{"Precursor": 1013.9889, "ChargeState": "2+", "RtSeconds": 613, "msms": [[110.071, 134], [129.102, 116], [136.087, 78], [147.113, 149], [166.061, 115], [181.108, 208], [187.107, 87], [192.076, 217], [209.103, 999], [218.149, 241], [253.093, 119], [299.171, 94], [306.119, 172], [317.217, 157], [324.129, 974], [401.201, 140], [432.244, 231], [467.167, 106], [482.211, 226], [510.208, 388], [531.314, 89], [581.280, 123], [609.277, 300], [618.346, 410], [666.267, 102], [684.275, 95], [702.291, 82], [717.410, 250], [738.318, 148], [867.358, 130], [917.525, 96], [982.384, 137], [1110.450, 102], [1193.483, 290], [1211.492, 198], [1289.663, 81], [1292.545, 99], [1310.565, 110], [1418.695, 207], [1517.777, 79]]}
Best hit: AHDWVEEDQTVVSVDVAK [99%]
Modifications: none
Formula: C88H135N23O32
Theoretical neutral mass: 2025.9643 Da
Share of listed intensity explained: 89%
Bond coverage: 16 of 17
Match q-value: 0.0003
Precursor neutral mass: 2025.963 Da
Labelled peaks: Imm-H (110.07); y1-H2O (129.10); y1 (147.11); a2 (181.11); int. VS (187.11); b2 (209.10); y2 (218.15); int. HD (253.09); b3-H2O (306.12); y3 (317.22); b3 (324.13); int. VSVD (401.20); y4 (432.24); a4 (482.21); b4 (510.21); y5 (531.31); a5 (581.28); b5 (609.28); y6 (618.35); y7 (717.41); b6 (738.32); b7 (867.36); y9 (917.53); b8 (982.38); b9 (1110.45); b10-H2O (1193.48); b10 (1211.49); y12 (1289.66); b11-H2O (1292.55); b11 (1310.57); y13 (1418.70); y14 (1517.78)

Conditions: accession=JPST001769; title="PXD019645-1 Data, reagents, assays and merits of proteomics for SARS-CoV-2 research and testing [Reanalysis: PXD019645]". Cell line proteomes, likely fractionated for deep coverage and in part stable isotope labelled; LC-MS/MS on Orbitrap Fusion Lumos; reprocessed with MaxQuant. The peptides result from digestion with trypsin. Which instrument? Orbitrap Fusion Lumos.